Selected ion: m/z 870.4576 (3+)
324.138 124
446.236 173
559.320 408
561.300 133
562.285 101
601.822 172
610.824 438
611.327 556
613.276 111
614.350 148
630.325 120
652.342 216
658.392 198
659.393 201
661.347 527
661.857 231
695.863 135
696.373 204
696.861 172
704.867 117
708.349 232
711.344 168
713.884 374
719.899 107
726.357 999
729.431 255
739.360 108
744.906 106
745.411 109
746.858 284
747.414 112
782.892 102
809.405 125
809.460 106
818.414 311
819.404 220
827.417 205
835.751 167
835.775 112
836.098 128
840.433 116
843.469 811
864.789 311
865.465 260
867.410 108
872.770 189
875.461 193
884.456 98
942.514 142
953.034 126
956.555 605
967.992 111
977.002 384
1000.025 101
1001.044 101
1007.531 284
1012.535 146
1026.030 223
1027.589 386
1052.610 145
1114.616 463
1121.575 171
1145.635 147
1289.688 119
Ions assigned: 446.236 y4, 559.320 y5, 658.392 y6, 729.431 y7, 843.469 y8, 956.555 y9, 1027.589 y10, 1114.616 y11, 744.906 y15²⁺, 942.514 y19²⁺, 613.276 b5, 726.357 b6, 1007.531 b9, 1121.575 b10, 610.824 b11²⁺, 661.347 b12²⁺, 704.867 b13²⁺, 827.417 b16²⁺, 1026.030 b20²⁺, 708.349 b6-H2O, 601.822 b11-H2O²⁺, 652.342 b12-H2O²⁺, 695.863 b13-H2O²⁺, 782.892 b15-H2O²⁺, 818.414 b16-H2O²⁺, 967.992 b19-NH3²⁺, 864.789 precursor-NH3³⁺, 611.327 b11²⁺ iso1, 745.411 y15²⁺ iso1
Shortlist: {"EHQFAIPAINVTSSSAINAVLEAAR": "99%"}
Mods: none; Elemental formula: C114H185N33O37; Matched intensity: 61%; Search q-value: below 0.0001; Residues whose order the peaks leave open: E1-A5, P7-I9, E22-R25

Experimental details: In terms of species, the sample is from Adineta vaga. Proteolysis was carried out with trypsin. Measured on timsTOF Pro.